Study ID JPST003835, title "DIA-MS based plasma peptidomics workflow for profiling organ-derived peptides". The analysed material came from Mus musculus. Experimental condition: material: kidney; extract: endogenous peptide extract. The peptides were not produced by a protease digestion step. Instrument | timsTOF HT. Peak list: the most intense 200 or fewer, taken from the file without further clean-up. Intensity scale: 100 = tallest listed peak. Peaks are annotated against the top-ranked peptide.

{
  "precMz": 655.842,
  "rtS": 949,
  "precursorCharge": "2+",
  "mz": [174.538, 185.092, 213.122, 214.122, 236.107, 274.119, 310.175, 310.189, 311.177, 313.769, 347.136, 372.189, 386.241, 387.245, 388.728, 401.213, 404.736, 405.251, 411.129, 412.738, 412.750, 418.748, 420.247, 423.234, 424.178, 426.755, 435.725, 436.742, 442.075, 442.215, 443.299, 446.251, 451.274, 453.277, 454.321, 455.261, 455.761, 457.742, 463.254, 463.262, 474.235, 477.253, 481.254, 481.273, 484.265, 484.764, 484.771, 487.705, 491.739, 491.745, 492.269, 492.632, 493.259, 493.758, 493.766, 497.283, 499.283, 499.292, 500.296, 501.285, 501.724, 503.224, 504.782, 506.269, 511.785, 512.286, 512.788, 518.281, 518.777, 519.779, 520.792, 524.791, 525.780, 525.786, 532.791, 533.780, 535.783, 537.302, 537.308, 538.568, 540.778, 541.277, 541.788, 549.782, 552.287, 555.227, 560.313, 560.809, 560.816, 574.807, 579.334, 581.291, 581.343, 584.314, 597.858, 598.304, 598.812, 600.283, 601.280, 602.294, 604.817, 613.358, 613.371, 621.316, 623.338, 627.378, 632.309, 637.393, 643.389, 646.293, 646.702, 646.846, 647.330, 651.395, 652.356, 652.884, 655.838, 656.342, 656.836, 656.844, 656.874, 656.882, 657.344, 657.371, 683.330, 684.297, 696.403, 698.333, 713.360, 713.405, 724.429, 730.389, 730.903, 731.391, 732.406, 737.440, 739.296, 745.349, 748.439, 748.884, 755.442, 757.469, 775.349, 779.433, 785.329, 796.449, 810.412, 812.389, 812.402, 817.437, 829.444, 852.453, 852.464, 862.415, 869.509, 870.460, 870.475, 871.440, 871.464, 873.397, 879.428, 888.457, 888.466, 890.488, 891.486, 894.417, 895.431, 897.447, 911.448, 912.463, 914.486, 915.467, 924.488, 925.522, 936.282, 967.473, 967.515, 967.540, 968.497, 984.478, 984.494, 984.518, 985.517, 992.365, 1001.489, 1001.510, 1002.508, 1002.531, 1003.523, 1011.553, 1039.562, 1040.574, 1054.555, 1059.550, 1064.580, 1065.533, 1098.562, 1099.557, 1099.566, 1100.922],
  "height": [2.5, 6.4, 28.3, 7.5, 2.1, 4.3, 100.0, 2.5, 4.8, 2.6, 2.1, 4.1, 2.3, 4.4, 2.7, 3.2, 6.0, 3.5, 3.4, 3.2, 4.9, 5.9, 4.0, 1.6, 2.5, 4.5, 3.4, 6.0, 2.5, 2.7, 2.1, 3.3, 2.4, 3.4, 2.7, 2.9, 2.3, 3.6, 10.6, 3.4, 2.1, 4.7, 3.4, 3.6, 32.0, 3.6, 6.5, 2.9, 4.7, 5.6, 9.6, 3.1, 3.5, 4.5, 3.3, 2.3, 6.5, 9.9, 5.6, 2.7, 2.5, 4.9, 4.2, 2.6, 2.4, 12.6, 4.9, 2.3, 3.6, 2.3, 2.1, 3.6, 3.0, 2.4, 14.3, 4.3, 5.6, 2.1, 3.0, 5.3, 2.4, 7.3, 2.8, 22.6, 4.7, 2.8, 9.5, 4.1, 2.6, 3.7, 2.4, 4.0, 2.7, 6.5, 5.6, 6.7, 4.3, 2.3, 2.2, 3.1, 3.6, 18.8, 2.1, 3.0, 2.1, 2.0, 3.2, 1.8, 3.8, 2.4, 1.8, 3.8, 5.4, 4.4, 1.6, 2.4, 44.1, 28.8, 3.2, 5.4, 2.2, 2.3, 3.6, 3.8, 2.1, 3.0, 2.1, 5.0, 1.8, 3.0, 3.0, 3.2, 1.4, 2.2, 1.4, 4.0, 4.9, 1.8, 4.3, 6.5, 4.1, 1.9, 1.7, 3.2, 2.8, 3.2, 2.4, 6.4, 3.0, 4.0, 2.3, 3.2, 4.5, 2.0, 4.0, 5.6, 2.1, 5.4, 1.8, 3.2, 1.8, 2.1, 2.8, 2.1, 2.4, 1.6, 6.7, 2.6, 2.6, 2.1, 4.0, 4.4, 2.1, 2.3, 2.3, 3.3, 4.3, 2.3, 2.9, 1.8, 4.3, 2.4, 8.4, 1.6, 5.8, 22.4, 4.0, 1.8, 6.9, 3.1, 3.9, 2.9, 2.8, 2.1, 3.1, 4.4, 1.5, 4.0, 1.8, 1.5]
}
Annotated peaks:
ion	m/z
b2	185.092
y2	213.122
y3	310.175
y3 13C	311.177
int. KQD	372.189
int. ASKV	386.241
int. SKVK	443.299
b5-H2O	481.273
b5	499.283
int. KQDM	503.224
b10-H2O²⁺	540.778
b10-NH3²⁺	541.277
b10²⁺	549.782
b11²⁺	598.304
b6	627.378
parent-H2O²⁺	646.846
parent-NH3²⁺	647.330
parent²⁺	655.838
parent²⁺ 13C	656.342
parent²⁺ 13C2	656.844
parent²⁺ 13C3	657.344
y6	684.297
b7-H2O	737.440
b7	755.442
y7	812.402
b8-H2O	852.453
b8	870.460
b8 13C	871.464
y8	911.448
b9-NH3	984.494
b9	1001.510
b9 13C	1002.508
y9	1039.562
b10	1098.562
b10 13C	1099.566
Rank 1: [Acetyl]-AASKVKQDMPPP
ID confidence: 99%
Theoretical neutral mass: 1309.6700 Da
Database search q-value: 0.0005
Protein: NADH dehydrogenase [ubiquinone] 1 alpha subcomplex subunit 13 (Ndufa13, Q9ERS2)
Protein's organism: Mus musculus
Neutral mass: 1309.669 Da